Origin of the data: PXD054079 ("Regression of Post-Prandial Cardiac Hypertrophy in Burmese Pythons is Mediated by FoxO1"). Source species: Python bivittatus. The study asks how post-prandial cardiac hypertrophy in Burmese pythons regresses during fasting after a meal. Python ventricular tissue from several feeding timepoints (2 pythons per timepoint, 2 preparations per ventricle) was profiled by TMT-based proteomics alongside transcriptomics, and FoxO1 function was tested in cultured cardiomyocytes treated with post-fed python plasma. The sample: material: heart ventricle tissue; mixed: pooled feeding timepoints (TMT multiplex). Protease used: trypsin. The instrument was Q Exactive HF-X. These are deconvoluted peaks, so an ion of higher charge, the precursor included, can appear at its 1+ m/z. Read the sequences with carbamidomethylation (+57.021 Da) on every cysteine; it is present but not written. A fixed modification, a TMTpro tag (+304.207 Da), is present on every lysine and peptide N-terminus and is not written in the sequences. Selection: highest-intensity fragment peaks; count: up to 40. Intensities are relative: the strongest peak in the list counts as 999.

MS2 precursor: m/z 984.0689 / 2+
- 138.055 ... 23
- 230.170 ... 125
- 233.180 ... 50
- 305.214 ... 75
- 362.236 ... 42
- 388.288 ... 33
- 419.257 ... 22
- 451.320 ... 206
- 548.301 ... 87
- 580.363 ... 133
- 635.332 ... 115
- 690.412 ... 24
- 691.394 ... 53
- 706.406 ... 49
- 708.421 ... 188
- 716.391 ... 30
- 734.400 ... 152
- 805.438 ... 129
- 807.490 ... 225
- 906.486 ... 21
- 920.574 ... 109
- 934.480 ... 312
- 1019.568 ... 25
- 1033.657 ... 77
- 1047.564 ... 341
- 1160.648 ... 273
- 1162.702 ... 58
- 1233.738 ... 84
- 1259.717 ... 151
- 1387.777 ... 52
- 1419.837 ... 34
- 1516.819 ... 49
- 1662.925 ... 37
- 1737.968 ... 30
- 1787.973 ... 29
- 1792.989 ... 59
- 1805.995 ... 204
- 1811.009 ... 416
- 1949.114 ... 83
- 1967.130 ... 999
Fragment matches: 451.320 is y_1 | 580.363 is y_2 | 708.421 is y_3 | 807.490 is y_4 | 920.574 is y_5 | 1033.657 is y_6 | 1162.702 is y_7 | 1233.738 is y_8 | 1419.837 is y_10 | 362.236 is b_1 | 419.257 is b_2 | 548.301 is b_3 | 635.332 is b_4 | 734.400 is b_5 | 805.438 is b_6 | 934.480 is b_7 | 1047.564 is b_8 | 1160.648 is b_9 | 1259.717 is b_10 | 1387.777 is b_11 | 1516.819 is b_12 | 690.412 is y_3-H2O | 691.394 is y_3-NH3 | 716.391 is b_5-H2O | 706.406 is a_5 | 906.486 is a_7 | 1019.568 is a_8 | 1967.130 is prec | 305.214 is tag ion
First choice: GGESVAELIVQEK [99%]
Modified residues: only the fixed ones
Formula: C74[13C]14H149N17[15N]4O28
Monoisotopic mass: 1966.1232 Da
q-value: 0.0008
Organism: Python bivittatus
Stretches of unproven order: none